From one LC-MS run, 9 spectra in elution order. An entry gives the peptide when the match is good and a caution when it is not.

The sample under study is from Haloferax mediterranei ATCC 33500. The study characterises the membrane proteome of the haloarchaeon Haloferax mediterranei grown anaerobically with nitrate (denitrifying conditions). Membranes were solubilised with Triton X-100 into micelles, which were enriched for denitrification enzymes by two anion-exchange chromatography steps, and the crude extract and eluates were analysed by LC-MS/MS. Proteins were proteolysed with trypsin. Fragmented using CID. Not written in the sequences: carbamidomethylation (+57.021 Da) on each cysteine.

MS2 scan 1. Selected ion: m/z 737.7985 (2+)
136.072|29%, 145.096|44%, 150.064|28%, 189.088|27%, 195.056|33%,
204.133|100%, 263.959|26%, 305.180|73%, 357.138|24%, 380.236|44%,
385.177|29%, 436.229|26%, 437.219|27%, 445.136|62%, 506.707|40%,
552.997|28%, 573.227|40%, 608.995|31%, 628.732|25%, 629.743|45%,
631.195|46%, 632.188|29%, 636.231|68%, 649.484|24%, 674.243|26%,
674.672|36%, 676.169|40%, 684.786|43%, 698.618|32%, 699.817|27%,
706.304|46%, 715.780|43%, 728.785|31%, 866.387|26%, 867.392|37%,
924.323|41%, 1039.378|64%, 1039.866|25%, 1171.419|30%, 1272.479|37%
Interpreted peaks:
mz,ion
204.133,y2 +GK
305.180,y3 +T
436.229,y4 +M
573.227,y5 +D(+21.98)
866.387,y8 +GVH
1039.378,b9
636.231,b11++ +MT
189.088,a2
728.785,parent-H2O++
Likeliest peptide: TDNYDGVHDMTGK plus a sodium ion in place of a proton (+21.982 Da), site not determined [35%] or another sequence or form [65%]

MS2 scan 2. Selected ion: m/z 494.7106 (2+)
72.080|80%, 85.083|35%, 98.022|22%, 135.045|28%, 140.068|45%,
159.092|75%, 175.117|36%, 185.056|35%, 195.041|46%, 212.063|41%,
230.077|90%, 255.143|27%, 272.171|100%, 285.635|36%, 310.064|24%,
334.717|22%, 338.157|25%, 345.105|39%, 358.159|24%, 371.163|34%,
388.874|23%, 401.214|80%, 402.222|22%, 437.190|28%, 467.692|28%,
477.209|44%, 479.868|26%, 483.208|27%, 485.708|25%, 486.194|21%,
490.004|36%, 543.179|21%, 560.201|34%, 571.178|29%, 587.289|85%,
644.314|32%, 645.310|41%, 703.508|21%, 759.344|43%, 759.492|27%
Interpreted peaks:
mz,ion
175.117,y1 +R
272.171,y2 +P
401.214,y3 +E
587.289,y4 +W
644.314,y5 +G
759.344,y6 +N(+0.98)
437.190,y7++ +N
230.077,b2 +DN
345.105,b3 +N(+0.98)
255.143,y2-NH3
285.635,y4-NH3++
371.163,y6-H2O++
212.063,b2-H2O
571.178,b5-NH3
485.708,parent-H2O++
486.194,parent-NH3++
159.092,imm(W)
Likeliest peptide: DNN(+0.98)GWEPR [99%]
Mods: deamidation on N3
Mass error: +2.0 ppm
From protein: Small ribosomal subunit protein uS5 (rpsE, I3R7N9)
Location: 4-11
Stretches of unproven order: none

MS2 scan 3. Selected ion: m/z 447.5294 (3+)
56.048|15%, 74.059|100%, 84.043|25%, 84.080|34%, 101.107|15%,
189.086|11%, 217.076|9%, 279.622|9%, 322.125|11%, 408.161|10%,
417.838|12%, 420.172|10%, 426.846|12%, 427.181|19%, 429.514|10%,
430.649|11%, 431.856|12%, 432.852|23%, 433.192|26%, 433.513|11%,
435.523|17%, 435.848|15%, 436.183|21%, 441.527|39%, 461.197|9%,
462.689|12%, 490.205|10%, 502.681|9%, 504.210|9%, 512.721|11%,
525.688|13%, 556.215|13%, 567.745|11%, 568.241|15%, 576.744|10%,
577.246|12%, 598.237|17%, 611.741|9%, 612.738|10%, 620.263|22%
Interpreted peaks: no ion series assigned
Likeliest peptide: unidentified

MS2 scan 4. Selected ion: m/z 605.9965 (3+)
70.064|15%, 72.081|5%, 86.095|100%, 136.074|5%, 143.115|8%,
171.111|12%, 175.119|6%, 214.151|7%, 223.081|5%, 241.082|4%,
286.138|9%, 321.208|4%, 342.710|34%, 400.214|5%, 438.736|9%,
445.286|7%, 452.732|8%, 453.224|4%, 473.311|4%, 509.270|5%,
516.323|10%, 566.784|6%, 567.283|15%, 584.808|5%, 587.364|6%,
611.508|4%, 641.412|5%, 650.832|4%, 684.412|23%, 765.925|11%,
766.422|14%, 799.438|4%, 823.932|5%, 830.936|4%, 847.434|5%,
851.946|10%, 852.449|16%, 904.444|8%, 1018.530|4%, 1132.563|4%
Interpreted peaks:
mz,ion
175.119,y1 +R
445.286,y3 +VK(+43.01)
516.323,y4 +A
587.364,y5 +A
684.412,y6 +P
342.710,y6++
799.438,y7 +D
765.925,y14++
851.946,y16++ +GD
171.111,b2 +IG
286.138,b3 +D
904.444,b9
452.732,b9++
509.270,b10++ +I
1132.563,b11 +D
566.784,b11++
650.832,b13++ +PA
143.115,a2
70.064,imm(P)
72.081,imm(V)
86.095,imm(L/I)
766.422,y14++ M+1
852.449,y16++ M+1
Likeliest peptide: IGDPVEHGVIDPAAVK(+43.01)R [90%]
Mods: carbamylation on K16
Mass error: +2.1 ppm
Stretches of unproven order: P4-V9, V15-K16

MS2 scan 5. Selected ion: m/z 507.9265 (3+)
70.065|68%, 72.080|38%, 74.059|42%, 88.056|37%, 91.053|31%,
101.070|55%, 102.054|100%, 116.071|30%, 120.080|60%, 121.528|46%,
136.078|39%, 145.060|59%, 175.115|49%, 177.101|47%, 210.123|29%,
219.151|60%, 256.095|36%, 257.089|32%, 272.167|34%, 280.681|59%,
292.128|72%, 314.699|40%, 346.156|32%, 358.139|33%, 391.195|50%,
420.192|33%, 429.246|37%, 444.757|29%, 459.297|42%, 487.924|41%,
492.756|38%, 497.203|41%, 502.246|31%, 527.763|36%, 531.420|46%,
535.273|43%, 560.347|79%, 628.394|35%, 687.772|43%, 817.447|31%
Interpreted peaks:
mz,ion
175.115,y1 +R
459.297,y3 +LK(+43.01)
560.347,y4 +T
280.681,y4++
817.447,y6 +EQ
145.060,b2 +SG
292.128,b3 +F
391.195,b4 +V
272.167,y4-NH3++
492.756,y8-H2O++
502.246,parent-NH3+++
72.080,imm(V)
74.059,imm(T)
101.070,imm(Q)
102.054,imm(E)
120.080,imm(F)
Likeliest peptide: SGFVENAEQTLK(+43.01)R [90%]
Mods: carbamylation on K12
Mass error: -0.4 ppm
From protein: Nucleotide pyrophosphatase (HFX_2137, I3R6G6)
Location: 174-186
Stretches of unproven order: S1-G2, E5-A7, E8-Q9, L11-K12

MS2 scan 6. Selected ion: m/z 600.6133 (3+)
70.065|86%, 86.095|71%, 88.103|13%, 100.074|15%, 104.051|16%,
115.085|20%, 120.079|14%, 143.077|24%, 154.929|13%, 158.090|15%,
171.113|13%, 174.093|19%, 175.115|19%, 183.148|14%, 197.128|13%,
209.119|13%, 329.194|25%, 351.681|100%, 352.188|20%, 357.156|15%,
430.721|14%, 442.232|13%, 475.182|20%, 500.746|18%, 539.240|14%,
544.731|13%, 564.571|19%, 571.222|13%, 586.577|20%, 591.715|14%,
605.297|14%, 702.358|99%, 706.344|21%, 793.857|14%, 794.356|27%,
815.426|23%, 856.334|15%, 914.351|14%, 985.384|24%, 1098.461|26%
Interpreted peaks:
mz,ion
329.194,y3 +PGR
605.297,y5 +FE
702.358,y6 +P
351.681,y6++
815.426,y7 +I
793.857,y14++
856.334,b9
985.384,b10 +E
1098.461,b11 +I
158.090,y1-NH3
115.085,a2
70.065,imm(P)
86.095,imm(L/I)
120.079,imm(F)
794.356,y14++ M+1
Likeliest peptide: AAADAGYDVEIPFEPGR with a sodium ion in place of a proton (+21.982 Da); the site is not settled [40%] or another sequence or form [60%]

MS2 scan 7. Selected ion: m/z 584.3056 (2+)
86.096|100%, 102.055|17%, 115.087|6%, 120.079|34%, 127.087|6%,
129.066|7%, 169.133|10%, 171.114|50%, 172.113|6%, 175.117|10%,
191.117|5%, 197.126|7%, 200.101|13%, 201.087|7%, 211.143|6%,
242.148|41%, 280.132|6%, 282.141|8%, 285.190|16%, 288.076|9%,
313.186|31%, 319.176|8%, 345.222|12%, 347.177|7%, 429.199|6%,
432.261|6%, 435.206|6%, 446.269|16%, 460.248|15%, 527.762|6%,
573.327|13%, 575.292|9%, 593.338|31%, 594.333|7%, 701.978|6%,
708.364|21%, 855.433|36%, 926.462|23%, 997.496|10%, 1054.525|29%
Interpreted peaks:
mz,ion
175.117,y1 +R
446.269,y4 +GTL
593.338,y5 +F
708.364,y6 +D
855.433,y7 +F
926.462,y8 +A
997.496,y9 +A
1054.525,y10 +G
527.762,y10++
171.114,b2 +IG
242.148,b3 +A
313.186,b4 +A
460.248,b5 +F
575.292,b6 +D
285.190,a4
432.261,a5
129.066,int(GA)
200.101,int(GAA)
86.096,imm(L/I)
120.079,imm(F)
Likeliest peptide: IGAAFDFGTLR [90%]
Mods: none
Mass error: -10.1 ppm
From protein: DUF4013 domain-containing protein (HFX_2876, I3R8I6)
Location: 146-156
Stretches of unproven order: G8-L10

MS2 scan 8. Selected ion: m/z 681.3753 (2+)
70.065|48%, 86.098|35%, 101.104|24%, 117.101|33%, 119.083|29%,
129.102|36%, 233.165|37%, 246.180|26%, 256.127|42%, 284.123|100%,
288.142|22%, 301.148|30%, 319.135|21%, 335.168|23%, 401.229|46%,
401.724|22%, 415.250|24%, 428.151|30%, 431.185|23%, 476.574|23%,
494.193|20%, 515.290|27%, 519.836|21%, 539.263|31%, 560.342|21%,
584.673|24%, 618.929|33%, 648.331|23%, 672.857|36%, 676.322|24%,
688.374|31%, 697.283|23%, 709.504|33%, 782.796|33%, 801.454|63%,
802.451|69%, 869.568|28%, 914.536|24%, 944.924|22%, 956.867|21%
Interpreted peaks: no ion series assigned
Likeliest peptide: no reliable match

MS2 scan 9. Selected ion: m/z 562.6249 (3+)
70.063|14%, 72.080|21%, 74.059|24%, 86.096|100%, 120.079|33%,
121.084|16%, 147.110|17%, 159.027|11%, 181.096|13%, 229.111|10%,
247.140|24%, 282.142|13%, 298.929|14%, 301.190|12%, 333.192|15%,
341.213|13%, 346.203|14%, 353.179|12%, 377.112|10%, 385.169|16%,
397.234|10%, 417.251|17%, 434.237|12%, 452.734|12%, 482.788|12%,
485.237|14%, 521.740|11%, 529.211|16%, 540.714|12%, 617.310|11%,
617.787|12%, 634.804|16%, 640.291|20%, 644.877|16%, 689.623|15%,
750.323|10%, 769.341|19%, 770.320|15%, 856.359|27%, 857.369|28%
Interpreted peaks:
mz,ion
147.110,y1 +K
74.059,y1++
333.192,y2 +W
640.291,y4 +CF
769.341,y5 +E
385.169,y5++
856.359,y6 +S
485.237,y7++ +I
634.804,y10++ +PTT
247.140,b2 +FV
417.251,b4 +VA
377.112,int(SEC)
70.063,imm(P)
72.080,imm(V)
86.096,imm(L/I)
120.079,imm(F)
857.369,y6 M+1
Likeliest peptide: FVVAPTTISECFWK as its M+1 isotope [90%]
Mods: only the fixed ones
From protein: 2-oxoglutarate synthase subunit KorA (korA, I3R2X3)
Location: 331-344
Stretches of unproven order: F1-V2, V3-A4, P5-T7, C11-F12